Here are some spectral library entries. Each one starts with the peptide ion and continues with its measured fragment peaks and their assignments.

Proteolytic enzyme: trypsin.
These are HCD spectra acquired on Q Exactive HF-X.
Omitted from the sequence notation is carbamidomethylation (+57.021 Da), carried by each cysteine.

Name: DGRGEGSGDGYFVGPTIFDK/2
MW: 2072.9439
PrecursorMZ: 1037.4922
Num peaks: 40
115.273 31
115.329 25
129.104 27 y1-H2O
130.088 23 y1-NH3
133.088 21
143.084 25
147.115 55 y1
201.090 28
238.122 18
262.143 41 y2
272.128 56
343.166 36
409.217 76 y3
472.211 29
515.226 22 b5
522.300 19 y4
543.248 34
720.408 33 y6
768.380 22
777.427 100 y7
831.334 83 b9
876.502 24 y8
954.455 48
979.981 67 y19^2
1028.488 39 p-H2O^2
1051.423 25 b11
1086.605 23
1099.592 20
1198.493 33 b12
1216.585 19
1243.655 43 y11
1269.571 21 a13
1297.566 86 b13
1331.621 22
1354.583 35 b14
1399.678 19
1401.740 19
1459.678 44
1529.805 19
1530.719 27
Conf.: high

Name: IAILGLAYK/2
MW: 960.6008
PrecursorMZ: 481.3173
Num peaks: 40
102.057 7
120.083 81
129.104 20 y1-H2O
130.089 6 y1-NH3
147.115 14 y1
157.136 100 a2
169.100 8
185.131 38 b2
186.618 6
199.183 15
204.137 20
226.122 6
227.179 6
233.168 7
242.154 11 internal GLA
249.127 8
260.200 6
275.175 11
277.122 17
298.218 6 b3
325.191 12
354.220 8
355.239 16 internal AILG
372.229 96
405.219 12 internal GLAY
423.266 14
438.274 9
453.289 19
485.315 20
518.306 11
534.302 8 y5-NH3
538.379 7
551.324 16 y5
566.374 52
614.360 16
664.412 37 y6
679.462 22
761.430 18
777.497 61 y7
956.582 6
Conf.: high

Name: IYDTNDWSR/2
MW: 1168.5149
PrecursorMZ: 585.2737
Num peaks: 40
110.073 6
116.073 5
129.104 12
130.088 4
136.078 85 Imm-Y
147.115 7
175.122 10 y1
201.127 4
214.158 5
221.095 6
224.143 4
242.154 4
244.169 6
249.163 75 a2
262.155 5 y2
263.073 4
277.158 12 b2
279.102 4 internal YD
308.128 4
344.189 3
376.161 4
392.185 5 b3
407.692 4
448.237 20 y3
471.262 6
550.269 7
563.264 7 y4
575.802 4
677.311 13 y5
697.308 4
699.411 4
778.359 37 y6
790.482 5
813.376 5
814.371 8
875.375 8 y7-H2O
893.387 100 y7
941.527 4
1038.443 4 y8-H2O
1056.451 43 y8
Conf.: high

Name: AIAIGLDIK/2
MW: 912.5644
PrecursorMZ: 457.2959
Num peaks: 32
104.055 1
120.083 3
129.104 4 y1-H2O
130.088 2 y1-NH3
147.115 6 y1
157.136 100 a2
171.115 1 internal IG
185.131 42 b2
201.126 2 internal LD-CO
211.148 1
229.120 1 internal LD
242.154 3 internal AIG
242.190 1 y2-H2O
256.169 16 b3
260.201 16 y2
286.144 8 internal GLD
327.244 2
355.238 2 internal IAIG
357.179 2
371.235 2
375.229 7 y3
399.230 7 internal IGLD
424.263 1
442.274 2
452.257 2
470.267 11
488.314 2 y4
545.337 26 y5
555.357 2
583.352 3
658.423 14 y6
729.461 52 y7
Conf.: high

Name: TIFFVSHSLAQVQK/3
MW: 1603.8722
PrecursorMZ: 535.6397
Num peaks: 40
101.073 10 Imm-Q
120.083 25 Imm-F
129.104 17 y1-H2O
147.115 13 y1
156.079 11
157.136 8
158.102 7
187.147 100 a2
199.183 48
203.124 16
215.142 17 b2
216.101 29
227.179 23
243.112 13
248.164 7
267.153 13
275.175 8 y2
295.148 16
462.752 7
499.285 7 y9^2
514.266 11
517.248 9
548.818 7 y10^2
574.364 7
622.353 8 y11^2
627.354 9
628.357 10
685.893 10
686.396 17
686.893 25
695.888 24 y12^2
707.410 9
736.429 8
773.462 11 y7
842.449 12
843.451 25
844.466 9
853.482 8
854.480 18
997.552 8 y9
Conf.: high